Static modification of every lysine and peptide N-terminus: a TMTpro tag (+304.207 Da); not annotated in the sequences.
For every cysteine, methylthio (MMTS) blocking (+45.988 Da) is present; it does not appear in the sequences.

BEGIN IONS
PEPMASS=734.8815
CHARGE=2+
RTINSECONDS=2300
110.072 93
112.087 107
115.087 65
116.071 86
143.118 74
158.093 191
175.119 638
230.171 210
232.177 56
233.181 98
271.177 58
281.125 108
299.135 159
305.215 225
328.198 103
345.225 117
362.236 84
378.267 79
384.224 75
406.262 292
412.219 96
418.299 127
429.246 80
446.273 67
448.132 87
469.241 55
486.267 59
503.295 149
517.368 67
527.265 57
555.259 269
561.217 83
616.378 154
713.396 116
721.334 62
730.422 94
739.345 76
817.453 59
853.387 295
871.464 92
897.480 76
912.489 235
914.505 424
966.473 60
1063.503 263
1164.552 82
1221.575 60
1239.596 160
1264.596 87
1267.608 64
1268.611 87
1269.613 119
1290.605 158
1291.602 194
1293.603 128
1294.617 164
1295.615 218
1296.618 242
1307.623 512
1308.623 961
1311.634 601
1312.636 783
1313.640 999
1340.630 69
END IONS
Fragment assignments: 112.087 (imm(R-NH3)); 158.093 (y1-NH3); 175.119 (y1); 271.177 (y2-NH3); 281.125 (internal PSN-H2O); 299.135 (internal PSN); 305.215 (cleaved tag); 328.198 (y3-NH3); 345.225 (y3); 378.267 (a1); 406.262 (b1); 412.219 (internal PSNL); 429.246 (y4-NH3); 446.273 (y4); 448.132 (internal CPSN); 469.241 (internal PSNLG); 486.267 (y5-NH3); 503.295 (y5); 527.265 (a2); 555.259 (b2); 616.378 (y6); 713.396 (y7-NH3); 721.334 (b4-H2O); 730.422 (y7); 739.345 (b4); 817.453 (y8); 853.387 (b5); 897.480 (y9-NH3); 914.505 (y9); 966.473 (b6); 1063.503 (y10)
Leading candidate: TCPSNLGTGLR, very strong, 99%
Modifications: only the fixed ones | Formula: C54[13C]7H106N16[15N]2O19S2 | Theoretical neutral mass: 1467.7499 Da | Explained intensity: 40% | Cleavages seen: 9 of 10 | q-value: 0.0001 | Cleavage: one end was not made by the enzyme | Order taken from the database: G9-L10

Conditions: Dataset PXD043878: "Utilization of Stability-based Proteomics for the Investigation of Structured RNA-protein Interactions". Derived from Homo sapiens. Conditions of this sample: strain: LNCaP; material: nuclear lysate. Proteolysis: trypsin. Tandem mass spectra were obtained on Orbitrap Exploris 480 by means of HCD fragmentation.